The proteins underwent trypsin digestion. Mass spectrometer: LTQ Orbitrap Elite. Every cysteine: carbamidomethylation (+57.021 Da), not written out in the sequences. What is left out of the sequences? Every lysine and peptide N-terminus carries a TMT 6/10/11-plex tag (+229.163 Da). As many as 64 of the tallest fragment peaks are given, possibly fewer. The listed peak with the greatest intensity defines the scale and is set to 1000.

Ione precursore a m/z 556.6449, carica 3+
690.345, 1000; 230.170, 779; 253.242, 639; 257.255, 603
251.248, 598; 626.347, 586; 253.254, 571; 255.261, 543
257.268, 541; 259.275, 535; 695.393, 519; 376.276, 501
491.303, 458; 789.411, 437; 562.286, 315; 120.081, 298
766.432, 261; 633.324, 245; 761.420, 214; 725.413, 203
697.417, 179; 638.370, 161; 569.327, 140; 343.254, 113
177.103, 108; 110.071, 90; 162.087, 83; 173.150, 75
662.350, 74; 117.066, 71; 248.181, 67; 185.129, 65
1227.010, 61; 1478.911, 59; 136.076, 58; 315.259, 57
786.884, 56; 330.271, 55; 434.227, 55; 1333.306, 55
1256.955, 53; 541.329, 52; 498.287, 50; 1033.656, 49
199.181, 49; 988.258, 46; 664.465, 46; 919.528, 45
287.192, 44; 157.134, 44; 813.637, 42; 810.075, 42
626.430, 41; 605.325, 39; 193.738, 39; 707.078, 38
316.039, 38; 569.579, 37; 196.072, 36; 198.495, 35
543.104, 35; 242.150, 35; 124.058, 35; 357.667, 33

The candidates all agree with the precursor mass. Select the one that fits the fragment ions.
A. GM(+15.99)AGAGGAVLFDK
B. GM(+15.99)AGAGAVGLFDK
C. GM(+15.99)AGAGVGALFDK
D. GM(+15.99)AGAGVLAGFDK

Answer: D (GM(+15.99)AGAGVLAGFDK). Matched b and y ions per candidate: 8 for A, 8 for B, 9 for C and 11 for D.

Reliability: 0.99
What each peak is: {"b6": 690.345, "cleaved tag": 230.170, "b6-CH4SO": 626.347, "y4": 695.393, "y1": 376.276, "y2": 491.303, "b7": 789.411, "b4": 562.286, "immonium F": 120.081, "y5": 766.432, "b5": 633.324, "a7": 761.420, "b7-CH4SO": 725.413, "y3": 638.370, "b5-CH4SO": 569.327, "a6": 662.350, "b2": 434.227, "b4-CH4SO": 498.287, "b1": 287.192, "a5": 605.325, "internal LAG": 242.150}